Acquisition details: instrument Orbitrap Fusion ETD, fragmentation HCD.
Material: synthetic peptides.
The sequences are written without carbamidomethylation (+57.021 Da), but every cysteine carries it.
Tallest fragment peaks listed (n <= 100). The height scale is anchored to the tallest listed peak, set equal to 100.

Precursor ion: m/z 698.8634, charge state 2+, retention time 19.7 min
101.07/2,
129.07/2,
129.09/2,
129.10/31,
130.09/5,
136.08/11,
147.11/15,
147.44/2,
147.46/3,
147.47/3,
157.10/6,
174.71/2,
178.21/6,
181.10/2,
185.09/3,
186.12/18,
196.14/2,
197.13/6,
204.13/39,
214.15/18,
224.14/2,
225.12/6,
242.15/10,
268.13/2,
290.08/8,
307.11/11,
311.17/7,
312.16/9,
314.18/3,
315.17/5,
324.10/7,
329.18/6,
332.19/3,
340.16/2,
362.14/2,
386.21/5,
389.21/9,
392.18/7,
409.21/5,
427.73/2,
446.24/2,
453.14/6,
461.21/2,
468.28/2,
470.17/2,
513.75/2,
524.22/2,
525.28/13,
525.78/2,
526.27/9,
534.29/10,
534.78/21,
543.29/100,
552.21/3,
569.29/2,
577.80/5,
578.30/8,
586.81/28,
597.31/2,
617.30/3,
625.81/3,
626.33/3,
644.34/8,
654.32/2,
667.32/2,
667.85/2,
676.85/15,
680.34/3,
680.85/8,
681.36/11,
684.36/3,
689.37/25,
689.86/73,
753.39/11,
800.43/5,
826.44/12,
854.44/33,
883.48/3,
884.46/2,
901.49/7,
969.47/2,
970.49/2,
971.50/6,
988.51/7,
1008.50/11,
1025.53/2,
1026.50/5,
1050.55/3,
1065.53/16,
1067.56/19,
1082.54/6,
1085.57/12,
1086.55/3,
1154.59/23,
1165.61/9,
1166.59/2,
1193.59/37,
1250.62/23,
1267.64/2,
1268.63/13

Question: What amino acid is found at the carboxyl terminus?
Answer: K = lysine.

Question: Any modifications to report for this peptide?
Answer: Yes: cyclisation to pyroglutamate on the N-terminus.

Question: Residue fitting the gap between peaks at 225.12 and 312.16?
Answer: Peak-to-peak difference 87.04; matches serine (S), residue mass 87.03.

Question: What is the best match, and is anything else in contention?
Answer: [Gln->pyro-Glu]-QISPSTRTPGGQGK
Estimated confidence: 99%

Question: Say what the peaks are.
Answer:
147.11 → y1+
204.13 → y2+
332.19 → y3+
389.21 → y4+
446.24 → y5+
543.29 → y6+
644.34 → y7+
800.43 → y8+
901.49 → y9+
988.51 → y10+
1085.57 → y11+
586.81 → y12++
225.12 → b2+
312.16 → b3+
409.21 → b4+
753.39 → b7+
854.44 → b8+
427.73 → b8++
1008.50 → b10+
1065.53 → b11+
1193.59 → b12+
1250.62 → b13+
625.81 → b13++
129.10 → y1-H2O+
130.09 → y1-NH3+
186.12 → y2-H2O+
314.18 → y3-H2O+
315.17 → y3-NH3+
526.27 → y6-NH3+
626.33 → y7-H2O+
883.48 → y9-H2O+
884.46 → y9-NH3+
971.50 → y10-NH3+
1067.56 → y11-H2O+
534.29 → y11-H2O++
534.78 → y11-NH3++
1154.59 → y12-H2O+
577.80 → y12-H2O++
578.30 → y12-NH3++
392.18 → b4-NH3+
617.30 → b13-NH3++
197.13 → a2+
826.44 → a8+
1165.61 → a12+
689.86 → p-H2O++
157.10 → int SP-CO
185.09 → int SP
340.16 → int PGGQ
101.07 → immonium Q

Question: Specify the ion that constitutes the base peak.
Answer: m/z: 543.29 | Ion: y6+ | Description: the last 6 residues (PGGQGK), charge 1+

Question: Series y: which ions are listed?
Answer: y1, y2, y3, y4, y5, y6, y7, y8, y9, y10, y11 and y12.

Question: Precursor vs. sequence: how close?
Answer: The calculated m/z comes out at 698.8626, for an error of +1.1 ppm.

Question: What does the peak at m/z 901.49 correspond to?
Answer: The signal at m/z 901.49 is annotated y9+: the last 9 residues (TRTPGGQGK), charge 1+.